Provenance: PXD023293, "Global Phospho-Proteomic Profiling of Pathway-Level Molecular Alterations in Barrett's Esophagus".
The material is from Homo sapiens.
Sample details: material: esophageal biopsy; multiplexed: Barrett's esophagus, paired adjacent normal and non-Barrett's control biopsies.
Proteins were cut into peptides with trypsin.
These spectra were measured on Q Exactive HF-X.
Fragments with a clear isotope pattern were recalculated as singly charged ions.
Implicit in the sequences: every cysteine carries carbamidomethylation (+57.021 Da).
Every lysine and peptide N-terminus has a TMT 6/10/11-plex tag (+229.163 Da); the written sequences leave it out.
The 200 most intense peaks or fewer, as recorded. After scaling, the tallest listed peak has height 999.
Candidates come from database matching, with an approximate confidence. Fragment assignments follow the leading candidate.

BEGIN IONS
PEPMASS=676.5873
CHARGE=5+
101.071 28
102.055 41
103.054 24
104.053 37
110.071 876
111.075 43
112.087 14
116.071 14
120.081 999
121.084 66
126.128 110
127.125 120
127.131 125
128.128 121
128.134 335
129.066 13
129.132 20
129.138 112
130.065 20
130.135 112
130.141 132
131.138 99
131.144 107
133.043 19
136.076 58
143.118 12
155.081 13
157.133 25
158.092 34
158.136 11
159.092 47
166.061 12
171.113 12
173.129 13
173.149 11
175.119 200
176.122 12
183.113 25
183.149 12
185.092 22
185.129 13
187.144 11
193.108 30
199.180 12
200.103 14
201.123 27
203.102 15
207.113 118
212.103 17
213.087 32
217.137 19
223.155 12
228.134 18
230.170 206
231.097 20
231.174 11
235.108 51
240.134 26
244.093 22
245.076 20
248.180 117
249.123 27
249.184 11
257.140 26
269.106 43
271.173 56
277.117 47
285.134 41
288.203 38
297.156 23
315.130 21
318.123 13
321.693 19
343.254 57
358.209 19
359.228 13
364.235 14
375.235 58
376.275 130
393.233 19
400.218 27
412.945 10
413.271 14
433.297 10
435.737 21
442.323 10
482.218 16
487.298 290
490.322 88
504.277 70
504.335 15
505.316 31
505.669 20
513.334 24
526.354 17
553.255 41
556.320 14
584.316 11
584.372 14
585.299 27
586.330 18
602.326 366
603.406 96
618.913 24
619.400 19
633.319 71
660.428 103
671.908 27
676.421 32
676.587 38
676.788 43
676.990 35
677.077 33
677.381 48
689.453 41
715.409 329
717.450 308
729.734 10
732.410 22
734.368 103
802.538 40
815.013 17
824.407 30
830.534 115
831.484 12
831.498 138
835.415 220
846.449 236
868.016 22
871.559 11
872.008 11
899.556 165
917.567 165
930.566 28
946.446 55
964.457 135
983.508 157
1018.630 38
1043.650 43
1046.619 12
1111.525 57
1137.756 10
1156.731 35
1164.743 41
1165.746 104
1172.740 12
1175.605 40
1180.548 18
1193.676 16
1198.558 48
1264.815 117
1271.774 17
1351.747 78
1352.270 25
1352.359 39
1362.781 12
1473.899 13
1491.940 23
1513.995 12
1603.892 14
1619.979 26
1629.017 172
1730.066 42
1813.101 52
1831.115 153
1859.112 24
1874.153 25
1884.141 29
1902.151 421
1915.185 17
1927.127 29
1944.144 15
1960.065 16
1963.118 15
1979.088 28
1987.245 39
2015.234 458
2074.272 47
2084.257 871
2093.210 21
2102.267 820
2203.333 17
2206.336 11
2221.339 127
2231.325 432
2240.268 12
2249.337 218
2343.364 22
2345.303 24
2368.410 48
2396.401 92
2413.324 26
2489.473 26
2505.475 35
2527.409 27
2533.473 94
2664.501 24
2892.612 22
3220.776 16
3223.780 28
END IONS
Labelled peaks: 175.12 [y1 +R] | 288.20 [y2 +L] | 487.30 [y5 +GAA] | 602.33 [y6 +N[Deamidated]] | 715.41 [y7 +L] | 358.21 [y7^2] | 846.45 [y8 +M] | 983.51 [y9 +H] | 831.50 [b3 +EKD] | 930.57 [b4 +V] | 1043.65 [b5 +L] | 1156.73 [b6 +I] | 1514.00 [b7 +K] | 1629.02 [b8 +D] | 815.01 [b8^2] | 1730.07 [b9 +T] | 1831.12 [b10 +T] | 1902.15 [b11 +A] | 2015.23 [b12 +L] | 2102.27 [b13 +S] | 2249.34 [b14 +F] | 2396.40 [b15 +F] | 2533.47 [b16 +H] | 2664.50 [b17 +M] | 2892.61 [b19 +LN[Deamidated]] | 158.09 [y1-NH3] | 585.30 [y6-NH3] | 1813.10 [b10-H2O] | 1884.14 [b11-H2O] | 2084.26 [b13-H2O] | 2231.33 [b14-H2O] | 1874.15 [a11] | 1987.25 [a12] | 2074.27 [a13] | 2221.34 [a14] | 2368.41 [a15] | 2505.48 [a16] | 676.59 [prec^5] | 101.07 [internal GA-CO] | 129.07 [internal GA] | 157.13 [internal AL-CO] | 173.13 [internal LS-CO] | 183.11 [internal LS-H2O] | 185.09 [internal TT-H2O] | 185.13 [internal AL] | 200.10 [internal GAA] | 201.12 [internal LS] | 203.10 [internal TT] | 207.11 [internal SF-CO] | 235.11 [internal SF] | 244.09 [internal N[Deamidated]GA] | 257.14 [internal FH-CO] | 269.11 [internal HM] | 285.13 [internal FH] | 315.13 [internal N[Deamidated]GAA] | 102.06 [imm E] | 104.05 [imm M] | 110.07 [imm H] | 112.09 [imm R-NH3] | 120.08 [imm F] | 230.17 [intact tag] | 126.13 [reporter ion] | 127.13 [reporter ion] | 127.13 [reporter ion] | 128.13 [reporter ion] | 128.13 [reporter ion] | 129.13 [reporter ion] | 129.14 [reporter ion] | 130.14 [reporter ion] | 130.14 [reporter ion] | 131.14 [reporter ion] | 131.14 [reporter ion] | 111.08 [imm H iso1] | 121.08 [imm F iso1] | 176.12 [y1 iso1] | 231.17 [intact tag iso1] | 676.79 [prec^5 iso1] | 676.99 [prec^5 iso2]
Best hit: EKDVLIKDTTALSFFHMLN[Deamidated]GAALR [high, 99%]
Modifications: deamidation on N19; Precursor error: +0.3 ppm; Explained intensity: 70%; Cleavages seen: 19 of 23; From protein: Leucine-rich PPR motif-containing protein, mitochondrial (LRPPRC, P42704); Organism: Homo sapiens; Measured neutral mass: 3377.900 Da; Residues the ladder does not order: E1-D3, G20-A22